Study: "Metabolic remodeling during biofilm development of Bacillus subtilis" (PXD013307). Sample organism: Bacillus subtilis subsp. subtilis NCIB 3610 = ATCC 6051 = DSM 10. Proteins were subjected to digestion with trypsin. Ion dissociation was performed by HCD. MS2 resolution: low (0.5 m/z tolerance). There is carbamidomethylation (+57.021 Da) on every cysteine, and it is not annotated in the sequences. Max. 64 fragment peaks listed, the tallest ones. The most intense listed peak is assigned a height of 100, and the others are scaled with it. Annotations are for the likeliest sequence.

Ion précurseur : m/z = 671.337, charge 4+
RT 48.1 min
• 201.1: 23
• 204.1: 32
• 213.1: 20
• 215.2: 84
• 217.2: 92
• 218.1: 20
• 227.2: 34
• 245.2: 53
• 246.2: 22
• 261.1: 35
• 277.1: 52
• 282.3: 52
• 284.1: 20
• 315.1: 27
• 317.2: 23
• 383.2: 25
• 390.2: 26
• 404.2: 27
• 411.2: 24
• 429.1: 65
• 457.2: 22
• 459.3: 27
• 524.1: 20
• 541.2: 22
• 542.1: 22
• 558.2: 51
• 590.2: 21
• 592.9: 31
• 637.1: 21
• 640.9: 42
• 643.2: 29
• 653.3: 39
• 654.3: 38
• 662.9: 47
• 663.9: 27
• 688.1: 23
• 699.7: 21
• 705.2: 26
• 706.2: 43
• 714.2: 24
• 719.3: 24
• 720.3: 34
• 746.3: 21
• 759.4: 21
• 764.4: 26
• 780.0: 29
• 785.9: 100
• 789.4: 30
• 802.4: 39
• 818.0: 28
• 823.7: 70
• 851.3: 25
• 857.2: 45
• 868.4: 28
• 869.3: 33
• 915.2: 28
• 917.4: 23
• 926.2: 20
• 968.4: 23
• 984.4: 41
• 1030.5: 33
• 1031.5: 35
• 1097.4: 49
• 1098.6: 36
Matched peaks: 204.1: y2+, 317.2: y3+, 404.2: y4+, 541.2: y5+, 789.4: y7+, 917.4: y8+, 459.3: y8++, 1030.5: y9+, 640.9: y11++, 785.9: y21+++, 823.7: y22+++, 857.2: y23+++, 215.2: b2+, 429.1: b4+, 411.2: b4-H2O+
Candidate sequences:
1. ITITSDHSM(+15.99)GDIDHLLQTFHSIGK (confidence 0.99)
Modifications: oxidation on M9; Molecular formula: C116H184N32O39S; Explained intensity: 29%; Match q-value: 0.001; From protein: 8-amino-7-oxononanoate synthase 2 (bioF, P53556); Location: 361-384; Protein's organism: Bacillus subtilis; Measured neutral mass: 2681.319 Da; Order not fixed by the main ion series: S5-D13, H14-L15, T18-F19, G23-K24